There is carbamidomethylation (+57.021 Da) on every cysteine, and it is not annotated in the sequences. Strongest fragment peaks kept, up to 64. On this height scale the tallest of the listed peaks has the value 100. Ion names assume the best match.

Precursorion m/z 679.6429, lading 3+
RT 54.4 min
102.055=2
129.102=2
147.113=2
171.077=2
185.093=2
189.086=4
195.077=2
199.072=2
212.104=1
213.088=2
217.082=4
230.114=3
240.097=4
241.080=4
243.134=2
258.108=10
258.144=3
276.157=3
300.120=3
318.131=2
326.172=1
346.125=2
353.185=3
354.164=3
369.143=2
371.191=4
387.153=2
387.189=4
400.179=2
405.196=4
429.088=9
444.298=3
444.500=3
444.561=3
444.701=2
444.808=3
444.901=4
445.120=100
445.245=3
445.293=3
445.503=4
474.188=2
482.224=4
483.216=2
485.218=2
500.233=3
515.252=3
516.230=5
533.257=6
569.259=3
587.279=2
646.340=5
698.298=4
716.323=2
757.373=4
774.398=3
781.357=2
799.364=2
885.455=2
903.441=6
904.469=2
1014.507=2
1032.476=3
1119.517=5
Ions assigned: y1 +K = 147.113 | y2 +E = 276.157 | y3 +E = 405.196 | y4 +Q = 533.257 | y5 +I = 646.340 | y6 +Q = 774.398 | y7 +E = 903.441 | y8 +E = 1032.476 | y9 +S = 1119.517 | b2 +QE = 258.108 | b3 +I = 371.191 | b4 +E = 500.233 | y1-18 = 129.102 | y2-18 = 258.144 | y3-18 = 387.189 | y4-18 = 515.252 | y4-17 = 516.230 | y6-17 = 757.373 | b2-18 = 240.097 | b2-17 = 241.080 | b3-18 = 353.185 | b3-17 = 354.164 | b4-18 = 482.224 | b4-17 = 483.216 | b5-18 = 569.259 | b6-18 = 698.298 | a2 = 230.114 | SET-18 internal = 300.120 | SET internal = 318.131 | ESE internal = 346.125 | EEQ-18 internal = 369.143 | EEQ internal = 387.153 | imm E = 102.055
Putative peptide: QEIESETTSEEQIQEEK [near certain, 99%]
Modifications: none; Formula: C82H133N21O39; Monoisotopic mass: 2035.9070 Da; Matched intensity: 40%; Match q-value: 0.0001; Organism: Homo sapiens; Measured neutral mass: 2035.907 Da; Residues the ladder does not order: Q1-E2, S5-T8

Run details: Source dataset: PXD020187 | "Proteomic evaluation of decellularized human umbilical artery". Species of origin: Homo sapiens. Sample conditions: material: umbilical artery; treatment: native (not decellularized). Digestion: trypsin. Fragmentation by HCD; spectra measured on LTQ.